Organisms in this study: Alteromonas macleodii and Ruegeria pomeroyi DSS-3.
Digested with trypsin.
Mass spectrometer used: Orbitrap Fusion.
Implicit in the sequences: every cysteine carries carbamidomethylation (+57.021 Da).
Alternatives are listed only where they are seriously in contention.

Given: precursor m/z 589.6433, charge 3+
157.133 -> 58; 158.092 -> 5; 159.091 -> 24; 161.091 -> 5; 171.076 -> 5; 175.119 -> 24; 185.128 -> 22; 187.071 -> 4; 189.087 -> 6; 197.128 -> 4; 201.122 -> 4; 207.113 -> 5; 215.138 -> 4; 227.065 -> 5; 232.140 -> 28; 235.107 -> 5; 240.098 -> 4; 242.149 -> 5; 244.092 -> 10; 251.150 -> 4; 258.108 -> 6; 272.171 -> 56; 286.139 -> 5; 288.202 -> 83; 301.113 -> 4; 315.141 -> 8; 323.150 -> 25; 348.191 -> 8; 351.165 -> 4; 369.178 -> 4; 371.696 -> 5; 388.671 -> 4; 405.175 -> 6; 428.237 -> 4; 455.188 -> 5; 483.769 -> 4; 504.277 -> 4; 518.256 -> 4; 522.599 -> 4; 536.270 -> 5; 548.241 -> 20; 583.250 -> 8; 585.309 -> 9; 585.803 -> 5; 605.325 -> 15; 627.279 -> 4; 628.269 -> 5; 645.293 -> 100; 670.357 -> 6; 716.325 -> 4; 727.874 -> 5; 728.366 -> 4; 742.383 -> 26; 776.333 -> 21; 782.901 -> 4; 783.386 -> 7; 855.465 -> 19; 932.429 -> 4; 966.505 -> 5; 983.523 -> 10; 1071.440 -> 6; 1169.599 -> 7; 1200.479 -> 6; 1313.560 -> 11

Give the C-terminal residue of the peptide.
R = arginine.

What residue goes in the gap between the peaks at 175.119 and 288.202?
That is a gap of 113.083, so it matches leucine or isoleucine (L/I) (residue mass 113.084).

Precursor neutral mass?
Neutral mass = 3 × (m/z − 1.00728) = 1765.908 Da.

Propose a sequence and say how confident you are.
- ALQDGLWQLHTTDLR | 99%

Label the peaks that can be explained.
157.133 = a2; 158.092 = y1-NH3; 159.091 = immonium W; 175.119 = y1; 185.128 = b2; 242.149 = LQ internal; 244.092 = QD internal; 251.150 = LH internal; 286.139 = DGL internal; 288.202 = y2; 301.113 = QDG internal; 371.696 = y6²⁺; 428.237 = y7²⁺; 455.188 = HTTD internal; 504.277 = y4; 585.309 = y9²⁺; 605.325 = y5; 670.357 = y11²⁺; 727.874 = y12²⁺; 742.383 = y6; 782.901 = y13-H2O²⁺; 783.386 = y13-NH3²⁺; 855.465 = y7; 966.505 = y8-NH3; 983.523 = y8; 1169.599 = y9
Apparently also in the isolation window: STSFLIADGVMPSNDGR [z=3] - 189.087 = b2; 232.140 = y2; 536.270 = b5; 548.241 = y5; 645.293 = y6; 776.333 = y7; 932.429 = y9